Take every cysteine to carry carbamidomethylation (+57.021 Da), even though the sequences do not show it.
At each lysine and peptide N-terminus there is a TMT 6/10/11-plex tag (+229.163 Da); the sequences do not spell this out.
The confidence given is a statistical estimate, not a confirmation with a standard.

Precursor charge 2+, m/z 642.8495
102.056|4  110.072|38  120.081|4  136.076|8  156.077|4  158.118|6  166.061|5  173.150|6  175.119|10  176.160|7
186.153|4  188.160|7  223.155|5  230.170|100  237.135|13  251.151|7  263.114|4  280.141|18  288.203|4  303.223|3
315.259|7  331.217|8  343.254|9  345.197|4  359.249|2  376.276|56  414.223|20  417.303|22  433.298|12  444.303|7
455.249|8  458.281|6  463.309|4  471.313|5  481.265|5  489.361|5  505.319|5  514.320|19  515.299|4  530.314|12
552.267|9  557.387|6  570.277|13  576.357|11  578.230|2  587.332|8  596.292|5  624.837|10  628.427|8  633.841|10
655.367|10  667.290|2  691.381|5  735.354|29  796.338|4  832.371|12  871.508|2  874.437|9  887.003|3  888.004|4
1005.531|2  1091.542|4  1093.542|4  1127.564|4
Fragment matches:
376.276: y1 +K
489.361: y2 +L
343.254: b1 +L
515.299: b3 +GD
796.338: b5 +D[Cation:Ca]Q
359.249: y1-NH3
315.259: a1
633.841: precursor-H2O++
230.170: whole tag
Assignment: LGDDQLK with a calcium ion in place of two protons (+37.947 Da) (unlocalised)
ID confidence: doubtful

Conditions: Taxon: Mus musculus. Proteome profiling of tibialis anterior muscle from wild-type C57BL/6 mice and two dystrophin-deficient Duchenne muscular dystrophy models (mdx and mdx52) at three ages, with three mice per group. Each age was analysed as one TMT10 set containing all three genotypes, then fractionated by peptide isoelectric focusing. Sample conditions: strain: C57BL/6 background; material: tibialis anterior muscle; health: mixed: healthy and Duchenne muscular dystrophy models; time: 16 weeks of age; multiplexed genotypes: wild type, mdx, mdx52 (3 mice each); fraction: IEF fraction 26. Protease used: trypsin. Fragment spectra were generated by HCD and measured on Q Exactive.